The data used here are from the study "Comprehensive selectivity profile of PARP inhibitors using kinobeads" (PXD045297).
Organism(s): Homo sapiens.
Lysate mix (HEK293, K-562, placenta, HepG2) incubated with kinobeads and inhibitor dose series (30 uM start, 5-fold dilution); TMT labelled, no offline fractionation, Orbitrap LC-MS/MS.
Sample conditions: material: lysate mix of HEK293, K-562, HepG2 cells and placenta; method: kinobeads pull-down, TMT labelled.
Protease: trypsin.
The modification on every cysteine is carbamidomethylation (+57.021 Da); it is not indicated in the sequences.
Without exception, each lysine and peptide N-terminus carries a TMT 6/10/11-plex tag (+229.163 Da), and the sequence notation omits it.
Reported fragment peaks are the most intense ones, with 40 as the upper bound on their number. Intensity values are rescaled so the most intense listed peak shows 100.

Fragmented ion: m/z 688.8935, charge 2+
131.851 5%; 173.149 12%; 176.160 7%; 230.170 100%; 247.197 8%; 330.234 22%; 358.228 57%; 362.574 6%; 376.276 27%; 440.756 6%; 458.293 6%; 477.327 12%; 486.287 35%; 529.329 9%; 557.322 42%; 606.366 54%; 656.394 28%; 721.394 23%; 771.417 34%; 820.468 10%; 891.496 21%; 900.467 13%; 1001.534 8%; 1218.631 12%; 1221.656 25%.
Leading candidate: QQAVDETK
Match confidence: 0.99
Modifications: only the fixed ones
Mass error: +0.8 ppm
Matched intensity: 86%
Bond coverage: 7 of 7
Protein match: MYND-type zinc finger-containing chromatin reader ZMYND8 (ZMYND8, Q9ULU4)
Position in protein: 1016-1023
Measured neutral mass: 1375.772 Da
Explained peaks: 230.170 is tag ion; 358.228 is b1; 606.366 is y3; 557.322 is b3; 486.287 is b2; 771.417 is b5; 656.394 is b4; 376.276 is y1; 721.394 is y4; 330.234 is a1; 891.496 is y6; 900.467 is b6; 477.327 is y2; 820.468 is y5; 529.329 is a3; 1001.534 is y7-H2O; 458.293 is a2